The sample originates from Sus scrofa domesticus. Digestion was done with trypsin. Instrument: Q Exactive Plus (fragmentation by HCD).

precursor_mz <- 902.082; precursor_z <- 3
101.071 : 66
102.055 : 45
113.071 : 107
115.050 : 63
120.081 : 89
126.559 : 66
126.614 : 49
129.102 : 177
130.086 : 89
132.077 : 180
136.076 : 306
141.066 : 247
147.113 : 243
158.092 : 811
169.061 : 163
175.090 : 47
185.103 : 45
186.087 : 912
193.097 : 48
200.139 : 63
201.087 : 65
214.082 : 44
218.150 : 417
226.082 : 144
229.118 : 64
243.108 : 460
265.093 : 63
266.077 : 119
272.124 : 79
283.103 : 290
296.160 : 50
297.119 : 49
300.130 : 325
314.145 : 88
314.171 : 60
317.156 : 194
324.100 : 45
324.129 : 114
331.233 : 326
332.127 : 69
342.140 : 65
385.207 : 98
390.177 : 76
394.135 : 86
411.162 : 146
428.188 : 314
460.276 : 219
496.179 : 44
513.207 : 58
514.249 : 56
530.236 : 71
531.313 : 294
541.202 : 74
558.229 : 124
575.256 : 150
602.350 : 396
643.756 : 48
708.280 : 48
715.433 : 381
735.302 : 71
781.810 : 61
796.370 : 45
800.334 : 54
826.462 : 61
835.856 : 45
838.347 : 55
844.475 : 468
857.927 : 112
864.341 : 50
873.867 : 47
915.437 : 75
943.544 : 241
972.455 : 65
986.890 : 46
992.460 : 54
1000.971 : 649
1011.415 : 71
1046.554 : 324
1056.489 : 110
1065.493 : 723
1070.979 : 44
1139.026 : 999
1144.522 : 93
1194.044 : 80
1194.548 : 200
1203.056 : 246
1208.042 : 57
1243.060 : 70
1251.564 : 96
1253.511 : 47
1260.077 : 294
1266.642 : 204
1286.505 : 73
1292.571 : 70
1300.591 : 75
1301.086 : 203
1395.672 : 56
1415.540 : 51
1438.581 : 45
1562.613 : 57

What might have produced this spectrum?
NANQFEGNDRYEGYCVELAAEIAK [firm]

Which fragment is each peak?
101.071 immonium Q, 102.055 immonium E, 120.081 immonium F, 129.102 y1-H2O+, 130.086 y1-NH3+, 136.076 immonium Y, 147.113 y1+, 158.092 a2+, 169.061 b2-NH3+, 186.087 b2+, 200.139 y2-H2O+, 201.087 int. AE, 218.150 y2+, 229.118 int. VE, 243.108 int. NQ, 272.124 int. AAE, 283.103 b3-NH3+, 296.160 int. ELA-H2O, 300.130 b3+, 314.145 int. ANQ, 314.171 int. ELA, 324.100 int. GYC, 331.233 y3+, 332.127 int. CVE, 385.207 int. ELAA, 390.177 int. NQF, 411.162 b4-NH3+, 428.188 b4+, 460.276 y4+, 531.313 y5+, 558.229 b5-NH3+, 575.256 b5+, 602.350 y6+, 715.433 y7+, 826.462 y8-H2O+, 844.475 y8+, 857.927 y15++, 915.437 y16++, 943.544 y9+, 972.455 y17++, 986.890 b17-NH3++, 992.460 y18-NH3++, 1000.971 y18++, 1046.554 y10+, 1056.489 y19-H2O++, 1065.493 y19++, 1139.026 y20++, 1194.044 y21-H2O++, 1194.548 y21-NH3++, 1203.056 y21++, 1251.564 y22-NH3++, 1260.077 y22++, 1266.642 y12+, 1395.672 y13+

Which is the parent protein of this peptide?
Glutamate receptor (GRIA1, A0A8D1UTC3), residues 425 to 448 (other genes whose proteins hold it: 3).

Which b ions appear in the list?
b2, b3, b4 and b5.

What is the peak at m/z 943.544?
Assignment for m/z 943.544: y9+, i.e. the last 9 residues (VELAAEIAK), charge 1+.

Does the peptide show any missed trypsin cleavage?
The peptide has 1, after R10.